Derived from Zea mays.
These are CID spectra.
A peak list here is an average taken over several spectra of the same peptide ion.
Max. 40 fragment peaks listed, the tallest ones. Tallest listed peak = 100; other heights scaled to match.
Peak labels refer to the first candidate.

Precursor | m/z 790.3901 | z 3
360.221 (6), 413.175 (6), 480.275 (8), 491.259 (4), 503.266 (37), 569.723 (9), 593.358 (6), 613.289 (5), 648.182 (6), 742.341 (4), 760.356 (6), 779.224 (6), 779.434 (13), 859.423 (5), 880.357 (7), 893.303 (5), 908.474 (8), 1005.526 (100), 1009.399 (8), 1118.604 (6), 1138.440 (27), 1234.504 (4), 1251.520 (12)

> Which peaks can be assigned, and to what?
* 360.221 = b3
* 413.175 = internal PEW
* 480.275 = y4
* 491.259 = b4
* 503.266 = y8^2
* 593.358 = y5
* 613.289 = internal PEWLS
* 760.356 = internal PEWLSF
* 779.434 = y6
* 880.357 = b7
* 908.474 = y7
* 1005.526 = y8
* 1009.399 = b8
* 1118.604 = y9
* 1138.440 = b9
* 1234.504 = b10-NH3
* 1251.520 = b10

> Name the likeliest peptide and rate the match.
{"VFIMDNC[+57.0215]EELIPEWLSFVK": "99%"}

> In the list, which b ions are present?
b3, b4, b7, b8, b9 and b10.

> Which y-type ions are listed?
y4, y5, y6, y7, y8 and y9.